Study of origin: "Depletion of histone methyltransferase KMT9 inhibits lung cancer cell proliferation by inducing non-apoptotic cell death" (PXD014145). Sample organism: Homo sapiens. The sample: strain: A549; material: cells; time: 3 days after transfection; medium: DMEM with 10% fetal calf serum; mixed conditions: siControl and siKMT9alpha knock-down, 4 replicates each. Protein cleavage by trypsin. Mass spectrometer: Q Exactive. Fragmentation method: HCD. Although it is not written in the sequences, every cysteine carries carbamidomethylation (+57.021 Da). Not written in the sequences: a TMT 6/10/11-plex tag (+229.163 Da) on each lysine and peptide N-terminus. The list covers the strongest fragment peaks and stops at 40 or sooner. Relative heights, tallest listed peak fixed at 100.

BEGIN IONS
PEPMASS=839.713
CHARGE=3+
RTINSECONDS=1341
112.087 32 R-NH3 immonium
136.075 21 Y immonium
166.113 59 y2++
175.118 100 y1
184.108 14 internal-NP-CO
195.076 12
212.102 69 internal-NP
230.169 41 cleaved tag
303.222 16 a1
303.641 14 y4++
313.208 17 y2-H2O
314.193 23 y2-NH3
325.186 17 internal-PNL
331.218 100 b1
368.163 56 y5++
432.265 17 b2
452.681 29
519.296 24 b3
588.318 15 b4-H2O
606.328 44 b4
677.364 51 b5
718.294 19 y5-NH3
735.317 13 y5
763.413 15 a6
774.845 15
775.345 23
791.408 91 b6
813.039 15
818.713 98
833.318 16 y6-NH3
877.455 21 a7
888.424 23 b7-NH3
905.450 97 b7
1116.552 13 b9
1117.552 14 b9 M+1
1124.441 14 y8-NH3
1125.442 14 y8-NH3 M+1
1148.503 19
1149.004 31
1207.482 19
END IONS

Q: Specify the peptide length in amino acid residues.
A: Number of residues: 19.

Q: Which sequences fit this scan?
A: TTSSANNPNLM[Oxidation]YQDECDRR, secure, 99%

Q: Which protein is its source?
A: Probable ATP-dependent RNA helicase DDX17 (DDX17, Q92841), residues 569 to 587.